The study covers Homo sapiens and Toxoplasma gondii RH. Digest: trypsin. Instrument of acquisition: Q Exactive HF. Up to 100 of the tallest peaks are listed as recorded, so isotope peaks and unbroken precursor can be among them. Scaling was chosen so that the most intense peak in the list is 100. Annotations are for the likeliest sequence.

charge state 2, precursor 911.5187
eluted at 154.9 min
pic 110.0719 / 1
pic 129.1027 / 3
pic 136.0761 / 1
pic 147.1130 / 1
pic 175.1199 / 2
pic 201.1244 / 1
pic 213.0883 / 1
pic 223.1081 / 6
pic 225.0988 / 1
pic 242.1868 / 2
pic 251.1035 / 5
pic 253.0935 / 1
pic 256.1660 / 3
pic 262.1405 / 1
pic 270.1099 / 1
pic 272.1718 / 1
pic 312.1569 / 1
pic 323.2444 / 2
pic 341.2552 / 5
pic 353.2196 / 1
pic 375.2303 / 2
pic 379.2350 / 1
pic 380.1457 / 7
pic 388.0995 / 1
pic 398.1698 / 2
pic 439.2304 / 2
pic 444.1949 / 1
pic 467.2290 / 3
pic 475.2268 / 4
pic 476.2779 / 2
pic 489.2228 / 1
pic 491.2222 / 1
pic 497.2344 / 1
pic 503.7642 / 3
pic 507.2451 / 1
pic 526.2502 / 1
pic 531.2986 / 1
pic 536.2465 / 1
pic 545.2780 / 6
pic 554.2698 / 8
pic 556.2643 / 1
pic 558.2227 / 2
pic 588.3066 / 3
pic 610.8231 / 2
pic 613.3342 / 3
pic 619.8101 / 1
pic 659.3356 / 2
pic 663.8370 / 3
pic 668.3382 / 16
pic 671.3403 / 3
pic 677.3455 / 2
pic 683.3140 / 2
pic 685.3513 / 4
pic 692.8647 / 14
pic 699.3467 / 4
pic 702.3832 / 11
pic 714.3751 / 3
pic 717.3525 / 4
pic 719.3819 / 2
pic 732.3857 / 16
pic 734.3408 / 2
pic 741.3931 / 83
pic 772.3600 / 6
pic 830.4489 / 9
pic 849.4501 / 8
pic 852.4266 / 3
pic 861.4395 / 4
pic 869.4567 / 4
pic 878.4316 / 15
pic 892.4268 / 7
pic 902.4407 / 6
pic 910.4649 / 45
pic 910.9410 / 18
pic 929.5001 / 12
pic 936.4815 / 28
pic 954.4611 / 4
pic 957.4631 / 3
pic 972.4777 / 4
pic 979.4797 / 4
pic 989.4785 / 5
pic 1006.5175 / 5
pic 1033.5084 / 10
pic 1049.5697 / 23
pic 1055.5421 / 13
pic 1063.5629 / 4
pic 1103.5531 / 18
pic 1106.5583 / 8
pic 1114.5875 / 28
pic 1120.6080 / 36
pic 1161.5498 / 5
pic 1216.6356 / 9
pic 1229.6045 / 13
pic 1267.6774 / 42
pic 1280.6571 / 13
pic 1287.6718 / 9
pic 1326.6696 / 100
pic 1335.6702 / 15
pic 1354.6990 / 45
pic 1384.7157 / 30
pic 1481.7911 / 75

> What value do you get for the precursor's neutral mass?
Multiplying (m/z − 1.00728) by 2 gives a neutral mass of 1821.023 Da.

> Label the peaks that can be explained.
- 110.0719: imm(H)
- 129.1027: y1-H2O
- 147.1130: y1
- 242.1868: b2
- 262.1405: y2
- 323.2444: b3-H2O
- 341.2552: b3
- 375.2303: y3
- 379.2350: internal PPAI
- 467.2290: internal HTLD
- 476.2779: y4
- 613.3342: y5
- 692.8647: y12++
- 714.3751: y6
- 732.3857: y13-H2O++
- 741.3931: y13++
- 861.4395: y7
- 972.4777: y8-NH3
- 1103.5531: y9
- 1216.6356: y10
- 1287.6718: y11
- 1384.7157: y12
- 1481.7911: y13

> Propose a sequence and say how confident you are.
LKVPPAINQFTHTLDK (prob. 99%)

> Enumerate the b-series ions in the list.
b2 and b3.

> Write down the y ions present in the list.
y1, y2, y3, y4, y5, y6, y7, y9, y10, y11, y12 and y13.

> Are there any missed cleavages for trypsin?
1 found, after K2.